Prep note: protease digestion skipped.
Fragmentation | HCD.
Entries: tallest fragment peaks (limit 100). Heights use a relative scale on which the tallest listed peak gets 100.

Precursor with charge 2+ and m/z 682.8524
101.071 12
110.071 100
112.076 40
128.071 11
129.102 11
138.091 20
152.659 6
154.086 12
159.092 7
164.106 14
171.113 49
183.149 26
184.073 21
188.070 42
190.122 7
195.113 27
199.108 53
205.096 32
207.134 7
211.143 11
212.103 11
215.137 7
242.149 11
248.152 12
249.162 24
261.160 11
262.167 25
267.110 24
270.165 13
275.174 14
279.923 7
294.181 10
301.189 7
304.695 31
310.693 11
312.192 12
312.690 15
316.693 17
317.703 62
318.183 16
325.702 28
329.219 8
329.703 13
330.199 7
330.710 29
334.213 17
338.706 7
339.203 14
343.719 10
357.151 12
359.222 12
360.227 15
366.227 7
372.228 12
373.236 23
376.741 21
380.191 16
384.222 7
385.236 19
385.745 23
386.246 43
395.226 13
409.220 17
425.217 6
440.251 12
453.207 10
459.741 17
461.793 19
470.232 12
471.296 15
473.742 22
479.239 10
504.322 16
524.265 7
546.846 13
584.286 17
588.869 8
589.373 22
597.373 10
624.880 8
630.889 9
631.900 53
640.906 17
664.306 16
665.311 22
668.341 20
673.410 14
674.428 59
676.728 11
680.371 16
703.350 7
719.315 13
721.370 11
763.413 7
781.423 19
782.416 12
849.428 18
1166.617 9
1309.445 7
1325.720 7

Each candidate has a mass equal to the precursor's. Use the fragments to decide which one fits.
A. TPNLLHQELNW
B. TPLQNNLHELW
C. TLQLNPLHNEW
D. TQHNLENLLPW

Best fit: B

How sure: 99%
Fragment annotation: y1 = 205.096, y2 = 318.183, y4 = 584.286, b2 = 199.108, b3 = 312.192, b4 = 440.251, b6 = 668.341, b7 = 781.423, b8^2 = 459.741, b9^2 = 524.265, b3-18 = 294.181, b7-18 = 763.413, a2 = 171.113, int(PLQ) = 339.203, int(QNN) = 357.151, int(LHE) = 380.191, int(NNLH) = 479.239, int(PLQNNL) = 680.371, imm. Q = 101.071, imm. H = 110.071, imm. W = 159.092